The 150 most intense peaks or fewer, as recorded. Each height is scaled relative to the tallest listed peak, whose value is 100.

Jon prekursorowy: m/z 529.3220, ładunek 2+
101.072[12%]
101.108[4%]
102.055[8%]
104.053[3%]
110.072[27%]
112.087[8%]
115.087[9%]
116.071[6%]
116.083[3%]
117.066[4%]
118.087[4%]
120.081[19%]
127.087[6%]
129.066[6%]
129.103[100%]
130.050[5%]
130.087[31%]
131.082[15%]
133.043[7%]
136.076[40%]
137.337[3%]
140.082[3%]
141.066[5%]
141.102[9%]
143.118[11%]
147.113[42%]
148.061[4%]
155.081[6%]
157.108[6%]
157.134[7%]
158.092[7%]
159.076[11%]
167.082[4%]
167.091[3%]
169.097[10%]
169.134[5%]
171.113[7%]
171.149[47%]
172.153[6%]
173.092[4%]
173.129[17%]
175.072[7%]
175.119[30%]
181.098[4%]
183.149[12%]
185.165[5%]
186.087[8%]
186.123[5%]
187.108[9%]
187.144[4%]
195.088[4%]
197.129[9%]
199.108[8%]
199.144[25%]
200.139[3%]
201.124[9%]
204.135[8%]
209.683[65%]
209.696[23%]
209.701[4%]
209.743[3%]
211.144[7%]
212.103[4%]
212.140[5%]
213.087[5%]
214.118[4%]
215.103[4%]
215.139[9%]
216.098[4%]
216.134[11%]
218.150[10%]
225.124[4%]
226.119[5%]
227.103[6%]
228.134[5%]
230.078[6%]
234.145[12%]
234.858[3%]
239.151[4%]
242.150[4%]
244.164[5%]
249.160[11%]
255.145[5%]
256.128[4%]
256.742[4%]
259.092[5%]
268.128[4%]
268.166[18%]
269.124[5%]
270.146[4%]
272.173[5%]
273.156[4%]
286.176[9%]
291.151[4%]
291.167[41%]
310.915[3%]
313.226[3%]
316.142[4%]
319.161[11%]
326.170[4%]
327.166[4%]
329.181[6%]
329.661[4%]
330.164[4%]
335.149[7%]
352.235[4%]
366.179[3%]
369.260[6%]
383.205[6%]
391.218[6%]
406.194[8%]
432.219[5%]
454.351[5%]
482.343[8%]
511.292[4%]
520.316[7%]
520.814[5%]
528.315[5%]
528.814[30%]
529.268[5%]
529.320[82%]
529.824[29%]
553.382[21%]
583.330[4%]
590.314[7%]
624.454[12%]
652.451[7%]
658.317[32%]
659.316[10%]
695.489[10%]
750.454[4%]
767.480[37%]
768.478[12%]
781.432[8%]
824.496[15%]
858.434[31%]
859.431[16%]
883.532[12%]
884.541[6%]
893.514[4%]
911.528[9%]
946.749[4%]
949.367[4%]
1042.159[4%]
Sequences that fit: {"RVLIAVDGSK": "99%"}
PTMs: none; Formula: C46H84N14O14; Precursor error: +0.3 ppm; Intensity explained: 35%; Cleavages seen: 7 of 9; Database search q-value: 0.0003; Observed mass: 1056.629 Da; Residues whose order the peaks leave open: R1-L3
Annotated peaks:
* 101.11 = imm. K
* 112.09 = imm. R-NH3
* 129.10 = y1-H2O
* 130.09 = y1-NH3
* 147.11 = y1
* 216.13 = y2-H2O
* 234.15 = y2
* 239.15 = b2-NH3
* 273.16 = y3-H2O
* 291.17 = y3
* 352.24 = b3-NH3
* 369.26 = b3
* 406.19 = y4
* 454.35 = a4
* 482.34 = b4
* 520.32 = p-H2O^2+
* 520.81 = p-H2O^2+ 13C
* 529.32 = p^2+
* 529.82 = p^2+ 13C
* 553.38 = b5
* 624.45 = a6
* 652.45 = b6
* 750.45 = b7-NH3
* 767.48 = b7
* 768.48 = b7 13C
* 824.50 = b8
* 883.53 = y9-H2O
* 884.54 = y9-H2O 13C
* 893.51 = b9-H2O
* 911.53 = b9

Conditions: The specimen is from Macrostomum lignano. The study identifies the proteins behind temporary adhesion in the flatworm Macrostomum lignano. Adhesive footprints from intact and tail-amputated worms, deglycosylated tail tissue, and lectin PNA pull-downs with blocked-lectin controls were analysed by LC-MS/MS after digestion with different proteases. The sample: strain: DV1. The peptides result from digestion with trypsin. Recorded with HCD fragmentation (instrument: Q Exactive).